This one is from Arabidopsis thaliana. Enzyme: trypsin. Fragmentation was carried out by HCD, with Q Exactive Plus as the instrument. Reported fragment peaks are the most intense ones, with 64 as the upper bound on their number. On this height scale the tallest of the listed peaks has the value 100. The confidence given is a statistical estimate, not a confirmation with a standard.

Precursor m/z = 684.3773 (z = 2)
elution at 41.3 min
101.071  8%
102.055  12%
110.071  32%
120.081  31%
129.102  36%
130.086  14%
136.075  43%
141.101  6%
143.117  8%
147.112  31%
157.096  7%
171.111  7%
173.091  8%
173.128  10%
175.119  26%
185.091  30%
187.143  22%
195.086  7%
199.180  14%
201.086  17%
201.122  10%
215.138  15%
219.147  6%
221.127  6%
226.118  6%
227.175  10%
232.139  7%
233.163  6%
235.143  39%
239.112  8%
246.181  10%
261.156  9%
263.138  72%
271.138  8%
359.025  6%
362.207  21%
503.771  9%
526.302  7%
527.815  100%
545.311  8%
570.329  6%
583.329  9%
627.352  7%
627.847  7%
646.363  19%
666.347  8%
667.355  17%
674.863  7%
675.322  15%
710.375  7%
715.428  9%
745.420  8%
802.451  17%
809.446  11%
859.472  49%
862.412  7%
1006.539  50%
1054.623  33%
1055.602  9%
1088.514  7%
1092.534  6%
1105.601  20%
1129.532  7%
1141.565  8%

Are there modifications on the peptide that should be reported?
Modified: yes (a diglycine remnant of ubiquitin on K10).

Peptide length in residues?
The peptide has 12 residues.

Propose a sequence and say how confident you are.
VYVFGGVTAK(gg)GR (99%)

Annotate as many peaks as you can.
immonium F: 120.08
immonium Y: 136.08
y1: 175.12
y2: 232.14
a2: 235.14
b2: 263.14
b3: 362.21
y9^2+: 503.77
y4: 545.31
y5: 646.36
y6: 745.42
y7: 802.45
y8: 859.47
y9: 1006.54
y10: 1105.60

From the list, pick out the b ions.
b2 and b3.

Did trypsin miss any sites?
No.